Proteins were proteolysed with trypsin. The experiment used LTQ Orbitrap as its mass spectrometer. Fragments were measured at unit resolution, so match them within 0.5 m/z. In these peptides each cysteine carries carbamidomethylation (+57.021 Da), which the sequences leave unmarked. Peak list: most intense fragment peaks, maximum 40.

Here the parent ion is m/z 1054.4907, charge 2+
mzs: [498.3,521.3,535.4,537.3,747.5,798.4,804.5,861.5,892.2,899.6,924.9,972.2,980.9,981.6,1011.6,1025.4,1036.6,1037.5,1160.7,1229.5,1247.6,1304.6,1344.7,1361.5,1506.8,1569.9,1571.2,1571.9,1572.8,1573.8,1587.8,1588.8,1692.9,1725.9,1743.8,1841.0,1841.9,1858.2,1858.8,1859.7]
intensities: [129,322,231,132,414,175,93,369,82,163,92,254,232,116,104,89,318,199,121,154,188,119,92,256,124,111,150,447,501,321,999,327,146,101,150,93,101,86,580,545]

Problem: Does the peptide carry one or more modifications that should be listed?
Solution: Yes, as follows: a heavy SILAC label on K20.

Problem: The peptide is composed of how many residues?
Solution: The peptide has 20 residues.

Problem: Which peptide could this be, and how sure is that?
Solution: CVGVGESDGSIWNPDGIDPK(+6) [very high]

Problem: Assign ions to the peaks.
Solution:
535.4  y5
747.5  y7
804.5  b8
861.5  y8
924.9  y18^2+
1160.7  y10
1229.5  b12-H2O
1247.6  b12 or y11
1304.6  y12
1344.7  b13-NH3
1506.8  y14
1692.9  y16
1725.9  b17-H2O
1743.8  b17
1858.8  b18
1859.7  b18 isotope

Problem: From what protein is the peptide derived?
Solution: Glutamate dehydrogenase 1, mitochondrial (Glud1, P26443), residues 327 to 346.

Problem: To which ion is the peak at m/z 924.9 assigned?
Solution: m/z 924.9 is identified as y18^2+, representing the last 18 residues (GVGESDGSIWNPDGIDPK), charge 2+.

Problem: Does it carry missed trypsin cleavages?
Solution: None present.

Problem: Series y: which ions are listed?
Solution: y5, y7, y8, y10, y12, y14, y16 and y18.